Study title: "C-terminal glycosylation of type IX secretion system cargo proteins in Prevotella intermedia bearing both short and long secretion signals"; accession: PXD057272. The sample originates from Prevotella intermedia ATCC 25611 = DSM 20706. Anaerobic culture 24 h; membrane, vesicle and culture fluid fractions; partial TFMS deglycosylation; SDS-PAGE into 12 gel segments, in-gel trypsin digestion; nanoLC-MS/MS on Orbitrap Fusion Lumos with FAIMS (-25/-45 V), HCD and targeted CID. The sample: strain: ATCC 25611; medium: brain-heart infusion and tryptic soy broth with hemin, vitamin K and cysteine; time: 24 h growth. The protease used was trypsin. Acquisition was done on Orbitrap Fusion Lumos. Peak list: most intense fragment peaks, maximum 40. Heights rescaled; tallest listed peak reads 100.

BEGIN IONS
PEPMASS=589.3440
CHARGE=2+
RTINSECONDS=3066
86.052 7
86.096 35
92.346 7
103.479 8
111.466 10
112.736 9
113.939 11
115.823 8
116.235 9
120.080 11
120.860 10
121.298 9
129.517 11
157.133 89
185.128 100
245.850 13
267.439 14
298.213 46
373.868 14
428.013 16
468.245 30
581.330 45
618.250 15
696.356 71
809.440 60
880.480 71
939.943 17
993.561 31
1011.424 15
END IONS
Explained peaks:
- 468.245: y4
- 581.330: y5 +L
- 696.356: y6 +D
- 809.440: y7 +L
- 880.480: y8 +A
- 993.561: y9 +L
- 185.128: b2 +AL
- 298.213: b3 +L
- 157.133: a2
- 86.096: immonium L/I
- 120.080: immonium F
Sequence: ALLALDLSSFK
Conf.: confident, 99%
Elemental formula: C55H92N12O16; Intensity explained: 75%; Cleavages seen: 6 of 10; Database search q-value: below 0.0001; Measured neutral mass: 1176.673 Da; Residues whose order the peaks leave open: A1-L2, S8-K11